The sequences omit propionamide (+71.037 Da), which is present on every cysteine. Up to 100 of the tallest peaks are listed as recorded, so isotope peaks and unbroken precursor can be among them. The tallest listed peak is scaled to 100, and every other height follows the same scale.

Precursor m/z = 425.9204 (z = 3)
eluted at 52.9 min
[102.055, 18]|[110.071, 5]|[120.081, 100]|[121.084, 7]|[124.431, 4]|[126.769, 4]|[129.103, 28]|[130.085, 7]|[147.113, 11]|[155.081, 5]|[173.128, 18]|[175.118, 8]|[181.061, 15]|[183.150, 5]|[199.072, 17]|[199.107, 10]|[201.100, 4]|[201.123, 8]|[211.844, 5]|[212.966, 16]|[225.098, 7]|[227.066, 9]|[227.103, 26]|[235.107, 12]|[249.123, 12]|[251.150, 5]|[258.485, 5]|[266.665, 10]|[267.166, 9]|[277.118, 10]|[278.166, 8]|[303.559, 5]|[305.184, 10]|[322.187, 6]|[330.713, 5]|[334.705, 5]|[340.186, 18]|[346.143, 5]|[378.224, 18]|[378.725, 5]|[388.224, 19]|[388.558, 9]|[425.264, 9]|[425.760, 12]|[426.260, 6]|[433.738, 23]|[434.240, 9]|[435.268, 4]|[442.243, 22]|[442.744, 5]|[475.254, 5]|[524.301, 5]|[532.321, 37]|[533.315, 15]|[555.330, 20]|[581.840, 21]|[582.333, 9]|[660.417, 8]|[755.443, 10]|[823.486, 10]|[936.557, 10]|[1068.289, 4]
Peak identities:
175.12: y(1)
322.19: y(2)
435.27: y(3)
532.32: y(4)
266.67: y(4)++
660.42: y(5)
330.71: y(5)++
823.49: y(6)
936.56: y(7)
533.32: y(8)++
581.84: y(9)++
388.22: y(9)+++
340.19: b(3)
524.30: y(8)-H2O++
183.15: a(2)
102.06: imm. E
120.08: imm. F
121.08: imm. F isotope
388.56: y(9)+++ isotope
Suggested sequence: IPELYKPIFR
Confidence in the match: 0.99
Molecular formula: C63H98N14O14
Precursor mass error: +0.5 ppm
Explained intensity: 42%
Protein's organism: Bos taurus
Measured neutral mass: 1274.739 Da
Order not fixed by the main ion series: none

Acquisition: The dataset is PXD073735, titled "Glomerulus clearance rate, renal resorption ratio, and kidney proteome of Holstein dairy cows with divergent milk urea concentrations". Sampled organism(s): Bos taurus. Sample details: strain: German Holstein; material: kidney cortex and medulla; medium: total mixed ration, 15% crude protein. Proteins were proteolysed with trypsin. Source instrument: Q Exactive HF.